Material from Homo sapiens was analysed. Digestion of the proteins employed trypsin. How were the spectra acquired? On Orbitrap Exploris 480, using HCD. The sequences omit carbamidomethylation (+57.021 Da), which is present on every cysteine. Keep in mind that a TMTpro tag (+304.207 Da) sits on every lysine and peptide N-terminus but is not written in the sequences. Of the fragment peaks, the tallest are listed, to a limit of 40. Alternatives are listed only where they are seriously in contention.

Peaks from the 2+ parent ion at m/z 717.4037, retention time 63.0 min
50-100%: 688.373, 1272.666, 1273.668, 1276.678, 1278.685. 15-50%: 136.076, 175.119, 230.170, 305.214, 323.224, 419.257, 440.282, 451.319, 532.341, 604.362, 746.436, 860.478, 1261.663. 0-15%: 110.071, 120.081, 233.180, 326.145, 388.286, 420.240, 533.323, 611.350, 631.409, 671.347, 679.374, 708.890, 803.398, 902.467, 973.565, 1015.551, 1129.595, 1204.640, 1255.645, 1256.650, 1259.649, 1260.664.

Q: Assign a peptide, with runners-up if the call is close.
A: NLVDNITGQR [0.99]

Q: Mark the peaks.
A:
  175.12 y1
  305.21 intact tag
  419.26 b1
  532.34 b2
  631.41 b3
  671.35 y6-NH3
  688.37 y6
  708.89 prec-NH3(2+)
  746.44 b4
  803.40 y7
  860.48 b5
  902.47 y8
  973.57 b6
  1015.55 y9